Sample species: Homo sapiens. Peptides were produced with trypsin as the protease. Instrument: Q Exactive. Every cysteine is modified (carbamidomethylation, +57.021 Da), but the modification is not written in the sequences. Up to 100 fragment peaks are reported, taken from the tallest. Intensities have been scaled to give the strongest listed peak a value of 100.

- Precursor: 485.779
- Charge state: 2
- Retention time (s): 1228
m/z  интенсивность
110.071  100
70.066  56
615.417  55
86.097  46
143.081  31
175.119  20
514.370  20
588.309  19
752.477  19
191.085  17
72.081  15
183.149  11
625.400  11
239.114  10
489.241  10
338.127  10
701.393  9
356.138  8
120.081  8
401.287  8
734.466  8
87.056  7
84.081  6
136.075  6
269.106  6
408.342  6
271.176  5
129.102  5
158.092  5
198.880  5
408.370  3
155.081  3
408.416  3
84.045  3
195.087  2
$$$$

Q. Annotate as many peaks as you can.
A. 175.119 is y1, 401.287 is y3, 514.370 is y4, 615.417 is y5, 752.477 is y6, 356.138 is b3, 158.092 is y1-NH3, 271.176 is y2-NH3, 734.466 is y6-H2O, 338.127 is b3-H2O, 191.085 is a2, 239.114 is internal HT, 269.106 is internal MH, 86.097 is immonium L/I, 110.071 is immonium H

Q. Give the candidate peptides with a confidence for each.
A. SMHTLLLR - 0.99

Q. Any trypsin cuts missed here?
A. Missed sites: 0.

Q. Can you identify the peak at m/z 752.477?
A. You are looking at y6 at m/z 752.477, which corresponds to the last 6 residues (HTLLLR), charge 1+.